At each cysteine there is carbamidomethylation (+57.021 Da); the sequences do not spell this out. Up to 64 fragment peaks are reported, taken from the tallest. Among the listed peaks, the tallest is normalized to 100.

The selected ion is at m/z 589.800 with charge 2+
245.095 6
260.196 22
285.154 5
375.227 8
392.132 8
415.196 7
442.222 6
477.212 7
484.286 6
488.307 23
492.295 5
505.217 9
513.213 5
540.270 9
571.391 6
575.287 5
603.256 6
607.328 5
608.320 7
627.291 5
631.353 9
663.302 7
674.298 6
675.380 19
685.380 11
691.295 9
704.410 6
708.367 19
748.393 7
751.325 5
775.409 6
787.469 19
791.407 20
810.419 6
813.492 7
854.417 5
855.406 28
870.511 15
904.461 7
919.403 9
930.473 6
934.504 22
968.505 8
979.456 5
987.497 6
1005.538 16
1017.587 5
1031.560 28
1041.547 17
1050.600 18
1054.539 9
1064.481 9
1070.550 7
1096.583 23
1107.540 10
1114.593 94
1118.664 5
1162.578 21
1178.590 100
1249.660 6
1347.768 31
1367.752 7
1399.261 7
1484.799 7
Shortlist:
1) M[Oxidation]PM[Oxidation]IWLDLK [99%]
Modified residues: oxidation on M1 and oxidation on M3; Formula: C54H87N11O14S2; Bond coverage: 7 of 8; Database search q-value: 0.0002; Protein's organism: Mus musculus; Observed mass: 1177.585 Da; Order not fixed by the main ion series: L8-K9
Ion assignments:
- 260.196: y_2
- 375.227: y_3
- 488.307: y_4
- 787.469: y_6
- 934.504: y_7
- 1031.560: y_8
- 245.095: b_2
- 392.132: b_3
- 505.217: b_4
- 691.295: b_5
- 919.403: b_7
- 870.511: y_7-CH4SO
- 627.291: b_5-CH4SO
- 855.406: b_7-CH4SO
- 663.302: a_5
- 1178.590: parent

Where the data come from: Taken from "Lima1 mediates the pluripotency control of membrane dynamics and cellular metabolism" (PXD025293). The analysed material came from Mus musculus. Recorded for this sample: treatment: proximity-dependent biotinylation of Lima1 interactors; extract: anti-biotin antibody enrichment of biotinylated peptides. Proteins were proteolysed with trypsin. The peptides were measured on timsTOF Pro. Peaks come from MaxQuant's processed lists, in which most multiply charged fragments are given as 1+.